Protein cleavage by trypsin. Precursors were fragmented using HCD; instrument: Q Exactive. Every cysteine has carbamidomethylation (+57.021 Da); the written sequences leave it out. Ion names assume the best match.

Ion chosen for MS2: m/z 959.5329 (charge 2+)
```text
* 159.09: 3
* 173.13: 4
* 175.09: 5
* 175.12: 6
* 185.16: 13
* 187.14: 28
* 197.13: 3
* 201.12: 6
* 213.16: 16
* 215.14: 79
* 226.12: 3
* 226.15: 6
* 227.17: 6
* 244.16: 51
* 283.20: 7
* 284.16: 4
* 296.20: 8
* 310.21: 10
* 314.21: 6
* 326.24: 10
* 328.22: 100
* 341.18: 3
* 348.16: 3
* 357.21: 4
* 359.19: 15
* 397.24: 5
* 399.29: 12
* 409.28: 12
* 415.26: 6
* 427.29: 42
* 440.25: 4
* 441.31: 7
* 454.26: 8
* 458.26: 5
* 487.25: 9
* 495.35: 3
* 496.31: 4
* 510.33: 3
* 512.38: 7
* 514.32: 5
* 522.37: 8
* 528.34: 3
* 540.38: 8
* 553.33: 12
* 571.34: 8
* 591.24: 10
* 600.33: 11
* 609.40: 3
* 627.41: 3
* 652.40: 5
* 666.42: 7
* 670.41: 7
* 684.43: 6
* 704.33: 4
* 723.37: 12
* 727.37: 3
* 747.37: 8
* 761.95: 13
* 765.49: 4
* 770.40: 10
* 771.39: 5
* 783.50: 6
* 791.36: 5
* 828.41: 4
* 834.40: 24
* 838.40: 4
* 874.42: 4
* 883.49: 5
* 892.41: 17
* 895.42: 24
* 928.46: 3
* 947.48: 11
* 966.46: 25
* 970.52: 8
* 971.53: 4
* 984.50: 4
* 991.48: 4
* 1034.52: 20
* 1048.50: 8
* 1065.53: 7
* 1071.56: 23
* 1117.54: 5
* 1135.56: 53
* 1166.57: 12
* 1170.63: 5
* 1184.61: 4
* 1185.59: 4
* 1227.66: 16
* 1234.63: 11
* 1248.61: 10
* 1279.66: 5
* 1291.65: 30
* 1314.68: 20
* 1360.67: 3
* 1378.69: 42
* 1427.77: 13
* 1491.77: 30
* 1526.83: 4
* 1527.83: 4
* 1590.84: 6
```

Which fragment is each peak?
244.16 -> y2, 359.19 -> y3, 487.25 -> y4, 600.33 -> y5, 747.37 -> y6, 834.40 -> y7, 947.48 -> y8, 1034.52 -> y9, 1135.56 -> y10, 1234.63 -> y11, 1291.65 -> y12, 1378.69 -> y13, 1491.77 -> y14, 1590.84 -> y15, 215.14 -> b2, 328.22 -> b3, 427.29 -> b4, 540.38 -> b5, 627.41 -> b6, 684.43 -> b7, 783.50 -> b8, 226.15 -> y2-H2O, 341.18 -> y3-H2O, 770.40 -> y7-CH4SO, 883.49 -> y8-CH4SO, 970.52 -> y9-CH4SO, 1071.56 -> y10-CH4SO, 1117.54 -> y10-H2O, 1170.63 -> y11-CH4SO, 1227.66 -> y12-CH4SO, 1314.68 -> y13-CH4SO, 1360.67 -> y13-H2O, 1427.77 -> y14-CH4SO, 1526.83 -> y15-CH4SO, 197.13 -> b2-H2O, 310.21 -> b3-H2O, 409.28 -> b4-H2O, 522.37 -> b5-H2O, 609.40 -> b6-H2O, 765.49 -> b8-H2O, 187.14 -> a2, 399.29 -> a4, 512.38 -> a5, 173.13 -> int LS-CO, 185.16 -> int LV-CO, 201.12 -> int LS, 213.16 -> int LV, 227.17 -> int LL, 326.24 -> int LLV, 348.16 -> int LSM(ox), 357.21 -> int VLSG, 1527.83 -> y15-CH4SO isotope

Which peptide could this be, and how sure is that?
TLLVLSGVTSLSM(ox)LQDPK
Confidence: 0.99

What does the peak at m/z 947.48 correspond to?
Identity of m/z 947.48: y8 - the last 8 residues (LSMLQDPK), charge 1+.